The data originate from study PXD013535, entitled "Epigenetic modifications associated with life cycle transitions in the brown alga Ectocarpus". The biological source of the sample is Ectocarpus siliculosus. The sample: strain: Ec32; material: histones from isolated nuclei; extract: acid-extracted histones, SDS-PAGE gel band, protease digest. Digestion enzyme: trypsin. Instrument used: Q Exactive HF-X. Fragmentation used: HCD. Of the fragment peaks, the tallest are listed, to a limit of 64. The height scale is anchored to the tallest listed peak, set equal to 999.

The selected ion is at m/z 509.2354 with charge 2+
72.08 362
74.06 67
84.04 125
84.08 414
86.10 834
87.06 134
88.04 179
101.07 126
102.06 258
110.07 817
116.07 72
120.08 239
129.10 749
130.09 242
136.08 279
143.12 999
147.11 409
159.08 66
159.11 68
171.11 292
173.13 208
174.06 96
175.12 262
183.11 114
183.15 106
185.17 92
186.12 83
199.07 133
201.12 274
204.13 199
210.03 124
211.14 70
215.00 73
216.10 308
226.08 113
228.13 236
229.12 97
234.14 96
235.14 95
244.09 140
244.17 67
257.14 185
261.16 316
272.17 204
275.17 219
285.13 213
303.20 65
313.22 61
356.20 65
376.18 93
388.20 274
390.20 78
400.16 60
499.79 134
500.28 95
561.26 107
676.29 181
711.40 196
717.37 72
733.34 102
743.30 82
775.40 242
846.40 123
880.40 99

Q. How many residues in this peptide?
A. 9 residues.

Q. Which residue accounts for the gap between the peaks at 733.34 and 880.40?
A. Here the gap is 147.06, a match for phenylalanine (F) with its residue mass of 147.07.

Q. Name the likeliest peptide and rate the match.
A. HFDLDDAGK [99%]

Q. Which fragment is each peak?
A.
86.10  imm(L/I)
110.07  imm(H)
129.10  y_1-H2O
84.08  imm(K-NH3)
147.11  y_1
130.09  y_1-NH3
120.08  imm(F)
275.17  y_3
285.13  b_2
204.13  y_2
257.14  a_2
88.04  imm(D)
244.09  internal DAG
733.34  y_7
880.40  y_8
186.12  y_2-H2O
743.30  b_6
390.20  y_4
400.16  b_3